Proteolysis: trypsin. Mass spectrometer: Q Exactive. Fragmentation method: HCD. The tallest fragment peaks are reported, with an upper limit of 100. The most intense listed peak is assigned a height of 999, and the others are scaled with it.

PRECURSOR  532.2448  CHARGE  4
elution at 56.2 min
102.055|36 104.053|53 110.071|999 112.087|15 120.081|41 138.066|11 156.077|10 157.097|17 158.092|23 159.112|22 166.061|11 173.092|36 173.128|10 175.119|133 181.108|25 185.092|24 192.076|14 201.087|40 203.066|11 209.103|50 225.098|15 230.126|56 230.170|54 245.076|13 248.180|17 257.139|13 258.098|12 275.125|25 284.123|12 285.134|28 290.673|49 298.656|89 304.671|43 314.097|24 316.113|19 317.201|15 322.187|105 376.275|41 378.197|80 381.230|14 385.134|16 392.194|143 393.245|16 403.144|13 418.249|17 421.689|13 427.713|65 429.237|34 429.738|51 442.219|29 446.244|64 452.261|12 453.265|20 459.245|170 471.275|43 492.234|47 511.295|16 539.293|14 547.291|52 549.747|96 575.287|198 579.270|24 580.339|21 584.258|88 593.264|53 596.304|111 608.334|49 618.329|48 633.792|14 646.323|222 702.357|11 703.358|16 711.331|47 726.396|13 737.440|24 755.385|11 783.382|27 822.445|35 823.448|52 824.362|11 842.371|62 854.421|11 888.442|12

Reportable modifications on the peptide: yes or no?
Yes, as follows: a TMT 6/10/11-plex tag on the N-terminus.

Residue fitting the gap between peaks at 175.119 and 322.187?
The step is 147.068; phenylalanine (F) has residue mass 147.068 and matches it.

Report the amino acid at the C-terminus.
Arginine, i.e. R.

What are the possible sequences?
[TMT6plex]-SEEAHAEDSVMDHHFR
Confidence in the match: 0.99
Not ruled out: none

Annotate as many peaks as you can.
110.071,imm(H)
646.323,b4
575.287,b3
459.245,y3
392.194,b5 2+
175.119,y1
596.304,y4
322.187,y2
549.747,b8 2+
298.656,y4 2+
584.258,b9-H2O 2+
427.713,b6 2+
446.244,b2
842.371,y6
230.126,y3 2+
230.170,cleaved tag
593.264,b9 2+
104.053,imm(M)
547.291,a3
209.103,int. AH
618.329,a4
711.331,y5
492.234,b7 2+
120.081,imm(F)
201.087,int. EA
102.055,imm(E)
173.092,int. EA-CO
442.219,y3-NH3
285.134,int. HF
783.382,b5
181.108,int. AH-CO
275.125,int. HH
158.092,y1-NH3
316.113,int. AED
418.249,a2
112.087,imm(R-NH3)
317.201,b1
633.792,b10-H2O 2+
245.076,int. ED
403.144,int. AEDS
421.689,y6 2+
257.139,int. HF-CO
203.066,int. DS
824.362,y6-H2O
854.421,b6
755.385,a5

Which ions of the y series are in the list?
y1, y2, y3, y4, y5 and y6.

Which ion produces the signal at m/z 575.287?
m/z 575.287 is b3: the first 3 residues (SEE), charge 1+.